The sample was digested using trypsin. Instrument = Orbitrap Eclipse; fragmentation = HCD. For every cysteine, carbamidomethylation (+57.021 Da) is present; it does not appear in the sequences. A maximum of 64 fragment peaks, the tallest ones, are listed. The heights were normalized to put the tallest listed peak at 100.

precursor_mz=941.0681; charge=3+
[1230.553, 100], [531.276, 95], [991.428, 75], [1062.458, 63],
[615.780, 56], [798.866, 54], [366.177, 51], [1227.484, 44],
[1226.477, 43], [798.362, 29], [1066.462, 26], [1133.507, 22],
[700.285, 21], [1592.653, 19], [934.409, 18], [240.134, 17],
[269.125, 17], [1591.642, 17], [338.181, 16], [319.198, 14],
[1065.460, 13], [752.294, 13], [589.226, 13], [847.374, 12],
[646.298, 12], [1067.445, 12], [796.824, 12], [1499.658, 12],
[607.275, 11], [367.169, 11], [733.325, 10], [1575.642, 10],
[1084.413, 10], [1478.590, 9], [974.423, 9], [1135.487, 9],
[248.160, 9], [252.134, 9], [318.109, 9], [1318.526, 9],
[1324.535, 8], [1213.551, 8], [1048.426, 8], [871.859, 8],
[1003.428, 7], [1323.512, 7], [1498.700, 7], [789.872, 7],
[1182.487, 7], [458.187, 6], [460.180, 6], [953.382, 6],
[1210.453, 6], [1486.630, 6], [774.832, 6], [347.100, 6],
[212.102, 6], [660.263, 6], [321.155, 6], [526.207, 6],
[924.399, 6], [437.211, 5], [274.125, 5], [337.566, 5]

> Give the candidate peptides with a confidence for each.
{"AAMGEEYKADCPPGNPAAGSNSDPDATK": "99%"}

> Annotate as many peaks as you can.
y2 248.16; y3 319.20; y5 531.28; y6 646.30; y7 733.33; y7++ 367.17; y8 847.37; y9 934.41; y10 991.43; y11 1062.46; y12 1133.51; y13 1230.55; y13++ 615.78; y17++ 798.36; b3 274.13; b5 460.18; b6 589.23; b7 752.29; b10 1066.46; b11 1226.48; b12 1323.51; b15 1591.64; y13-NH3++ 607.28; b10-H2O 1048.43; b17-NH3++ 871.86; internal-NP 212.10; internal-PAA 240.13; internal-PPG 252.13; internal-PGN 269.13; internal-MGE 318.11; internal-ADC 347.10; internal-PPGN 366.18; internal-PGNPA 437.21; y17++ iso1 798.87; b11 iso1 1227.48; b15 iso1 1592.65

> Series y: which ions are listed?
y2, y3, y5, y6, y7, y8, y9, y10, y11, y12, y13 and y17.